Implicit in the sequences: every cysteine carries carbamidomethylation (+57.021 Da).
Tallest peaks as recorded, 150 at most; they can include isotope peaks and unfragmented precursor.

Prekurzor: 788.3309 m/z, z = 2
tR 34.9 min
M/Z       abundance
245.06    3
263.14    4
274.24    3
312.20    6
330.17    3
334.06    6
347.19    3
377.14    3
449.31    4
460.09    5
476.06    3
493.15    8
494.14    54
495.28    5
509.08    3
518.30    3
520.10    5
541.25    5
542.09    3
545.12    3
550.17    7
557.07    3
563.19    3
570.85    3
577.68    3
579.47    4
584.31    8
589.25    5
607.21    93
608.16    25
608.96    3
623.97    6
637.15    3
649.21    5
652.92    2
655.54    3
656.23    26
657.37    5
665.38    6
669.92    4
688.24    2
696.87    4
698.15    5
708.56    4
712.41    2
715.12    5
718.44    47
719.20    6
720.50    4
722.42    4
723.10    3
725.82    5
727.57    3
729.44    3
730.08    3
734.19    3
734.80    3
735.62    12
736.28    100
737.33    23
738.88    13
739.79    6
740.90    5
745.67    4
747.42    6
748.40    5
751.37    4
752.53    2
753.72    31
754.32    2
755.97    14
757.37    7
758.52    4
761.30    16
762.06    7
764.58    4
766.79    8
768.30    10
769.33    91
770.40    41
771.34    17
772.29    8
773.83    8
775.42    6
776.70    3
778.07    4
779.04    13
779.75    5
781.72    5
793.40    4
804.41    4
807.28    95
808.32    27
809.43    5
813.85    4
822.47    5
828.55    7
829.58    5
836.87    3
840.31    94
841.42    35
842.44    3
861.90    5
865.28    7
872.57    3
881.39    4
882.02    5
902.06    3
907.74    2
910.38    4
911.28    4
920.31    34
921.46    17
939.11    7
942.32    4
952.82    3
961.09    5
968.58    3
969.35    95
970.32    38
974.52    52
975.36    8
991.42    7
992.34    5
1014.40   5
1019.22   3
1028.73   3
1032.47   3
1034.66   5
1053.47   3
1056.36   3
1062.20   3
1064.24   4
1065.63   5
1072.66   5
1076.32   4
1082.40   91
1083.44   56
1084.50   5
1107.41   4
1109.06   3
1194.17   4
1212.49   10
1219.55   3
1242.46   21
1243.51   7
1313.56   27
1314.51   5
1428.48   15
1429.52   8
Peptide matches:
* YAEEYLAELCADE | secure
PTMs: only the fixed ones
Formula: C68H98N14O27S
Calculated monoisotopic mass: 1574.6447 Da
Share of listed intensity explained: 63%
Backbone bonds with an ion: 10 of 12
Measured neutral mass: 1574.647 Da
Assigned peaks: 263.14 y2 | 334.06 y3 | 494.14 y4 | 607.21 y5 | 736.28 y6 | 807.28 y7 | 920.31 y8 | 1083.44 y9 | 1212.49 y10 | 493.15 b4 | 656.23 b5 | 769.33 b6 | 840.31 b7 | 969.35 b8 | 1082.40 b9 | 1242.46 b10 | 1313.56 b11 | 1428.48 b12 | 245.06 y2-H2O | 751.37 b6-H2O | 495.28 y4 13C | 608.16 y5 13C | 657.37 b5 13C | 737.33 y6 13C | 752.53 b6-H2O 13C | 770.40 b6 13C | 808.32 y7 13C | 841.42 b7 13C | 921.46 y8 13C | 970.32 b8 13C | 1084.50 y9 13C | 1243.51 b10 13C | 1314.51 b11 13C | 1429.52 b12 13C

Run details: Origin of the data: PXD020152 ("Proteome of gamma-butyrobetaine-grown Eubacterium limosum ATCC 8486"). Organism(s): Eubacterium limosum. Conditions of this sample: strain: ATCC 8486; genome: CP019962.1; material: cells; treatment: gamma-butyrobetaine as growth substrate; dose: 50 mM; medium: defined anaerobic low salt medium. Proteins were cut into peptides with trypsin. The spectra were recorded on Orbitrap Fusion. Fragments were measured at unit resolution, so match them within 0.5 m/z.